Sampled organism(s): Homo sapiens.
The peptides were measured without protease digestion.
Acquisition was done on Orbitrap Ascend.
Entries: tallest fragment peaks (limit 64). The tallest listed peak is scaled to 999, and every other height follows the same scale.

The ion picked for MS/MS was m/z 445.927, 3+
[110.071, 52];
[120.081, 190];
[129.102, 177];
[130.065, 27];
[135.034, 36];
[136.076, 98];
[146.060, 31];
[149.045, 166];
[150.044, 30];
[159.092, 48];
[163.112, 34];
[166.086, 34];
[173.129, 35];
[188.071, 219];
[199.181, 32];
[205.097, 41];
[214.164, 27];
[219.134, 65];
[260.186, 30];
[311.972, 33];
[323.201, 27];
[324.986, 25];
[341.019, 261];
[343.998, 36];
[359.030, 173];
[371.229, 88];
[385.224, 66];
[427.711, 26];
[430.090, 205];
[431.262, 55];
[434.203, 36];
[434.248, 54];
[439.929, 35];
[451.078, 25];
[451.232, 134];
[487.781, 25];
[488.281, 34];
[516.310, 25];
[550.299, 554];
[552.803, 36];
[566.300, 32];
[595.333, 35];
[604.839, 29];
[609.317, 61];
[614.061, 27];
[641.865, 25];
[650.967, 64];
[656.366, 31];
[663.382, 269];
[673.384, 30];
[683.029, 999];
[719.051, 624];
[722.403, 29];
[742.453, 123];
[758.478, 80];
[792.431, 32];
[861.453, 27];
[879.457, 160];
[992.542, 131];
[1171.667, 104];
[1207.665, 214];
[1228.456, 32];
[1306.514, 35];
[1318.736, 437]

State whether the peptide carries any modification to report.
No, none to report.

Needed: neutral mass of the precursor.
Result 1334.759 Da; calc: (m/z − 1.00728) × 3.

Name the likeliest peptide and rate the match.
KSKLSEIVREF
Confidence: very strong

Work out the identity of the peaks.
  166.09 y_1
  451.23 y_3
  550.30 y_4
  663.38 y_5
  792.43 y_6
  879.46 y_7
  992.54 y_8
  1207.67 y_10
  673.38 b_6
  434.20 y_3-17
  861.45 y_7-18
  595.33 y_10-18^2
  656.37 b_6-17
  385.22 b_7-17^2
  439.93 precursor-18^3
  120.08 F immonium

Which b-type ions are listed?
b6.